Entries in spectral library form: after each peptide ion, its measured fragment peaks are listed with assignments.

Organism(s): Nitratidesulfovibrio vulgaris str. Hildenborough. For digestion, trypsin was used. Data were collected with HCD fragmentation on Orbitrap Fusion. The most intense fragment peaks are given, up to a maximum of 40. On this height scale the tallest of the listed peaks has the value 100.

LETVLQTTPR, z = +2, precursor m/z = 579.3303
111.376=12.2
129.103=22.4
130.087=13.5
136.076=23.5
147.113=18.7
147.862=13.1
147.874=29.5
147.879=41.4
147.885=12.5
160.043=13.4
173.129=20.4
173.475=84.9
173.487=40.1
178.054=48.2
186.124=49.5
206.223=11.4
207.114=61.3
210.026=17.2
215.140=48.8 (a(2))
243.135=43.4 (b(2))
299.062=11.8
303.204=23.5
326.172=11.5 (b(3)-H2O)
344.183=16.2 (b(3))
351.051=14.9
357.068=14.8
364.659=12.4
364.938=12.1
425.240=15.7 (b(4)-H2O)
471.220=15.6
471.718=21.9
474.268=14.2 (y(4))
525.004=11.8
533.275=11.9
602.329=47.9 (y(5))
715.413=99.1 (y(6))
814.480=56.6 (y(7))
820.844=11.9
915.529=100.0 (y(8))
1044.567=15.3 (y(9))
Conf.: 0.99